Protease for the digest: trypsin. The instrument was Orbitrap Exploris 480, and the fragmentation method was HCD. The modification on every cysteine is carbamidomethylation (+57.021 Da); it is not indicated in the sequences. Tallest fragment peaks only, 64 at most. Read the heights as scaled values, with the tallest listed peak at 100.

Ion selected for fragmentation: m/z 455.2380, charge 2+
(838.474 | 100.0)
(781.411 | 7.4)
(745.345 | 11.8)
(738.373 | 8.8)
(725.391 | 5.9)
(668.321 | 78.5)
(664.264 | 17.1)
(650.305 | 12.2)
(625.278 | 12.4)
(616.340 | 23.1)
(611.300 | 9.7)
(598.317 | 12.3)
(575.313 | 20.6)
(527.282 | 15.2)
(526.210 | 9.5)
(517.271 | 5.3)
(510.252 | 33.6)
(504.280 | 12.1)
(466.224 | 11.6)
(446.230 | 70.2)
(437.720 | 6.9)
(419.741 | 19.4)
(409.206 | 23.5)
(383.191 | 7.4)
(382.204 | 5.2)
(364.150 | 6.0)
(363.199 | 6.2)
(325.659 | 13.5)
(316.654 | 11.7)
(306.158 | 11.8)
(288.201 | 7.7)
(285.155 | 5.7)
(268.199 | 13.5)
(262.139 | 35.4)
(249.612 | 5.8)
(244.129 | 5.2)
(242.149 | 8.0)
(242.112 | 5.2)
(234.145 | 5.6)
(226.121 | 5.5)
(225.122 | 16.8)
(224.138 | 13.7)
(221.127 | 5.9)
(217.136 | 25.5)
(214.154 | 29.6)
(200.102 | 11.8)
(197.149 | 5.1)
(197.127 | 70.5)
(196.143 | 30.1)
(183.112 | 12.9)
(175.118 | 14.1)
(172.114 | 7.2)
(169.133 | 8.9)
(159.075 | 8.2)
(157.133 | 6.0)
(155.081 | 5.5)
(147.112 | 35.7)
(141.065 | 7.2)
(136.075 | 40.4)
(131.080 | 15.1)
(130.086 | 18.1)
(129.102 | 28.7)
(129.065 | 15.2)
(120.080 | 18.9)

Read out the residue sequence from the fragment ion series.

With m/z 455.2380 and charge 2+, the precursor has a neutral mass of 908.461 Da.

y series read C-terminus first; origin at water plus a proton (19.018):
y1 147.112: +128.094 = K
y2 262.139: +115.027 = D
y3 409.206: +147.067 = F
y4 510.252: +101.046 = T
y5 611.300: +101.048 = T
y6 668.321: +57.021 = G
y7 781.411: +113.090 = L/I
Step from the final y ion to the whole peptide (MH+): 128.06 = Q

The matched peptide is QLGTTFDK, calculated mass 908.460 Da. Note that the steps do not separate L from I.

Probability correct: 99%
Fragment matches: immonium F at 120.080; y1-H2O at 129.102; y1-NH3 at 130.086; int. GT-CO at 131.080; int. GT-H2O at 141.065; y1 at 147.112; int. GT at 159.075; a2 at 214.154; b2-H2O at 224.138; b2-NH3 at 225.122; b2 at 242.149; y2-H2O at 244.129; y2 at 262.139; y6-H2O 2+ at 325.659; int. TFD at 364.150; b4-H2O at 382.204; b4-NH3 at 383.191; y3 at 409.206; precursor-H2O 2+ at 446.230; y4 at 510.252; y5 at 611.300; y6-H2O at 650.305; y6 at 668.321; b7-H2O at 745.345; y7 at 781.411